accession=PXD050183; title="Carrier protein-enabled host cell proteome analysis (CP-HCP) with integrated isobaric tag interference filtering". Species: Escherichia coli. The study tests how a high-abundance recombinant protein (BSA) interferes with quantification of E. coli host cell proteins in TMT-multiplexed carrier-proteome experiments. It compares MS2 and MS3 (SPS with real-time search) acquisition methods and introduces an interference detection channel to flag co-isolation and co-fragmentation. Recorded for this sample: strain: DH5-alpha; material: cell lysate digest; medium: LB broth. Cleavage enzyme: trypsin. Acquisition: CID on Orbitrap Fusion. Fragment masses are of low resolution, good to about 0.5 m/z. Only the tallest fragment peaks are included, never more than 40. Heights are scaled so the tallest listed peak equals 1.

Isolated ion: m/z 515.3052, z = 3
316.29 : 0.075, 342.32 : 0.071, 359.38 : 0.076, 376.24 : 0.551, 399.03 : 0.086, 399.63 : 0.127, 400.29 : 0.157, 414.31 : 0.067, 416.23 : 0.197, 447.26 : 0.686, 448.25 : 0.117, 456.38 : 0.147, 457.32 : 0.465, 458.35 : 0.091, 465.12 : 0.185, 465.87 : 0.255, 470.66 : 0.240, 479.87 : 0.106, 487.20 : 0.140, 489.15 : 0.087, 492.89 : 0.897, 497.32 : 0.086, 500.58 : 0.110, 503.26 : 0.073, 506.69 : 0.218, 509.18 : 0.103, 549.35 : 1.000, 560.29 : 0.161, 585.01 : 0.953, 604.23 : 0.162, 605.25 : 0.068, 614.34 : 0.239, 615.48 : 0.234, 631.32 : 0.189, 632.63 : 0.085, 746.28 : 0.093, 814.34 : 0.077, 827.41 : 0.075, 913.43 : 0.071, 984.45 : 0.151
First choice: [+229.1629]-GEDPWVAIAK[+229.1629]
Chance of being right: 0.99
Calculated mass: 1542.8812 Da
Bonds covered: 6 of 9
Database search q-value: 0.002
Species: Escherichia coli
Observed mass: 1542.894 Da
Order not fixed by the main ion series: G1-E2, D3-W5
Peak labels: y4 2+ = 316.29 | y1 = 376.24 | b2 = 416.23 | y2 = 447.26 | y2 iso1 = 448.25 | b6 2+ = 457.32 | b7 2+ = 492.89 | a3 = 503.26 | b8 2+ = 549.35 | y3 = 560.29 | b9 2+ = 585.01 | y4-NH3 = 614.34 | y4 = 631.32 | b5 = 814.34 | b6 = 913.43 | b7 = 984.45